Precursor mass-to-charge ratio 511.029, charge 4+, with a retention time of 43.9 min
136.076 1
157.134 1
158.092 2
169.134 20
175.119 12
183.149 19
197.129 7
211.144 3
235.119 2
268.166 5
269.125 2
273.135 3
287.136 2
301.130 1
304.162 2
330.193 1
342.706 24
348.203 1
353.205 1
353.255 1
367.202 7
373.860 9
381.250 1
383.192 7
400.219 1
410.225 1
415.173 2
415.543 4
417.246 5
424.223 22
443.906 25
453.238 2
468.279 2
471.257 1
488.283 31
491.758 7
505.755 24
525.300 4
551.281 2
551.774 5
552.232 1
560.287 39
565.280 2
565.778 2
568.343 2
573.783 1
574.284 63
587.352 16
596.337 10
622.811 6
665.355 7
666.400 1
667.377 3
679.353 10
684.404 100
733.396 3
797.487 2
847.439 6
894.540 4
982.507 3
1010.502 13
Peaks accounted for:
136.076  imm. Y
158.092  y1-NH3
169.134  int(PV-CO)
175.119  y1
183.149  int(PL-CO)
197.129  int(PV)
211.144  int(PL)
235.119  int(HP)
268.166  int(PVA)
273.135  int(YH-CO)
287.136  y2-NH3
301.130  int(YH)
304.162  y2
342.706  y6^2
348.203  int(HPL)
367.202  b4^2
381.250  int(LPVA)
383.192  b7^3
400.219  y3-NH3
415.173  int(HNY)
415.543  b8^3
417.246  y3
424.223  b5^2
453.238  b9^3
468.279  b1
471.257  y4-NH3
488.283  y4
505.755  b6^2
525.300  b2
552.232  int(HNYH)
565.280  b7-H2O^2
565.778  b7-H2O^2 isotope
568.343  a3
574.284  b7^2
587.352  y5
596.337  b3
622.811  b8^2
666.400  y6-H2O
667.377  y6-NH3
679.353  b9^2
684.404  y6
733.396  b4
797.487  y7
847.439  b5
894.540  y8
982.507  a6
1010.502  b6
Call: [TMTpro]-YGAHNYHPLPVALER - 0.99
Monoisotopic mass: 2040.0866 Da; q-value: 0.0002; Order taken from the database: none

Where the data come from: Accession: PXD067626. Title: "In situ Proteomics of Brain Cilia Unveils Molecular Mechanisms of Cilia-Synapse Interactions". Taxonomy: Mus musculus. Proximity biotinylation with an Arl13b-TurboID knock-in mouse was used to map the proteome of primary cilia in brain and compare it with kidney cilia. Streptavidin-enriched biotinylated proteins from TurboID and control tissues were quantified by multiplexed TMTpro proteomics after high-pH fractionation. Conditions of this sample: extract: streptavidin-enriched biotinylated proteins; fraction: fraction 6. Enzyme used for proteolysis: trypsin. Fragmentation technique: HCD.